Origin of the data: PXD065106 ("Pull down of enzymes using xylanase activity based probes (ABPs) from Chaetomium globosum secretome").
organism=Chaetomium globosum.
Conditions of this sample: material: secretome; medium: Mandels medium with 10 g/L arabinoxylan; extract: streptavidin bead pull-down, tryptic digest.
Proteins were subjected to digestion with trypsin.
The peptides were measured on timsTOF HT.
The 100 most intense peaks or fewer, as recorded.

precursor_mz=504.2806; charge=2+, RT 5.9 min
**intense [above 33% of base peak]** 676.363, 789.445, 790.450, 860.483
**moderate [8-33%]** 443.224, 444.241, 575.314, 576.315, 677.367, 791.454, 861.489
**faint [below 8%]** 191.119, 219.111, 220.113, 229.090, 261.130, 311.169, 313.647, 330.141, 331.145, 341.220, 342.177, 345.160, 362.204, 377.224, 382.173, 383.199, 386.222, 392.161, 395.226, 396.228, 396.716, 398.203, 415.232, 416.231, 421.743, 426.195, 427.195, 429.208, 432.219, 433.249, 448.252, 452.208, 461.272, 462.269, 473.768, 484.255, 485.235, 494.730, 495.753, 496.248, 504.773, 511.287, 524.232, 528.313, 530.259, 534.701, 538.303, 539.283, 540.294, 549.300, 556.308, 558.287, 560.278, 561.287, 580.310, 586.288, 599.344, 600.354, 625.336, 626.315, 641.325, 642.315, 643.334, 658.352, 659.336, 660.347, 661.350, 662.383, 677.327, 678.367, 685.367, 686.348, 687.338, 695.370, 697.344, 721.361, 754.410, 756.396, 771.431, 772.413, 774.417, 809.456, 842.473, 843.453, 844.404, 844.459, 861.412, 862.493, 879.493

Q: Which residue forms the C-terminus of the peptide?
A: K, that is, lysine.

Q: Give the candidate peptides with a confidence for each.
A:
  FAITNNLSK [0.99]

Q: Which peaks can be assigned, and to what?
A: 676.363: y6, 789.445: y7, 790.450: y7 M+1, 860.483: y8, 677.367: y6 M+1, 575.314: y5, 861.489: y8 M+1, 443.224: internal ITNN, 791.454: y7 M+2, 576.315: y5 M+1, 444.241: y4-NH3, 330.141: internal TNN, 219.111: b2, 678.367: y6 M+2, 659.336: y6-NH3, 771.431: y7-H2O, 530.259: b5-NH3, 862.493: y8 M+2, 842.473: y8-H2O, 461.272: y4, 395.226: y7²⁺, 774.417: b7, 421.743: y8-H2O²⁺, 558.287: y5-NH3, 658.352: y6-H2O, 415.232: b4-H2O, 331.145: internal TNN M+1, 386.222: y7-H2O²⁺, 429.208: internal NNLS, 433.249: b4, 191.119: a2, 843.453: y8-NH3, 844.459: y8-NH3 M+1, 342.177: internal NNL, 772.413: y7-NH3, 756.396: b7-H2O

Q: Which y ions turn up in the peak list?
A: y4, y5, y6, y7 and y8.

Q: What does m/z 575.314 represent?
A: What appears at m/z 575.314 is y5, namely the last 5 residues (NNLSK), charge 1+.